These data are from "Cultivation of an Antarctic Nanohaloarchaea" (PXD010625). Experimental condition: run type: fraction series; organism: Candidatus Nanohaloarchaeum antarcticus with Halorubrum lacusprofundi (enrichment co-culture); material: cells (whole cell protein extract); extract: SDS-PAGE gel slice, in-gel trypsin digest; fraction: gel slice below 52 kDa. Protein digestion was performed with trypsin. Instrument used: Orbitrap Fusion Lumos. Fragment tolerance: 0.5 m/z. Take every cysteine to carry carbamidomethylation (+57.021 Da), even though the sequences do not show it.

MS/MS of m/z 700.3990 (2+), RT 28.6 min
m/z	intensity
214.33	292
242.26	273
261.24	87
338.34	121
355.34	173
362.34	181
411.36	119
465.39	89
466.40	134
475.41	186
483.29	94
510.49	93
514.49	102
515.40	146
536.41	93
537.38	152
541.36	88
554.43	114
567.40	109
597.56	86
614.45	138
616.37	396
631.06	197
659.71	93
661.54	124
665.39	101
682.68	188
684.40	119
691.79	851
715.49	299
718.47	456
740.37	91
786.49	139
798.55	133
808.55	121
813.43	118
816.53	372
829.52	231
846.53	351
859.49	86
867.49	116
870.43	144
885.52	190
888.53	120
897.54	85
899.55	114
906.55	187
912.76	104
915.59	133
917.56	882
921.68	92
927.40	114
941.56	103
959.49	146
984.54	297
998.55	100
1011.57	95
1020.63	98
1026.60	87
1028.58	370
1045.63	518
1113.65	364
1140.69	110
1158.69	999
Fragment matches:
214.33  a2
242.26  b2
261.24  y2
338.34  b3-NH3
355.34  b3
362.34  y3
465.39  b4-H2O
466.40  b4-NH3
475.41  y4
483.29  b4
536.41  b5-H2O
537.38  b5-NH3
554.43  b5
661.54  y6
665.39  b6-NH3
691.79  p-H2O++
718.47  y7
798.55  a8
808.55  b8-H2O
829.52  y8-NH3
846.53  y8
897.54  a9
899.55  y9-H2O
917.56  y9
1020.63  b10-H2O
1028.58  y10-NH3
1045.63  y10
1140.69  y11-H2O
1158.69  y11
Best hit: QILQAQGSVLTNK
Posterior probability: 99%
Elemental formula: C60H106N18O20
Calculated monoisotopic mass: 1398.7831 Da
Precursor error: +0.3 ppm
Share of listed intensity explained: 58%
Cleavages seen: 9 of 12
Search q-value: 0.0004
Precursor neutral mass: 1398.783 Da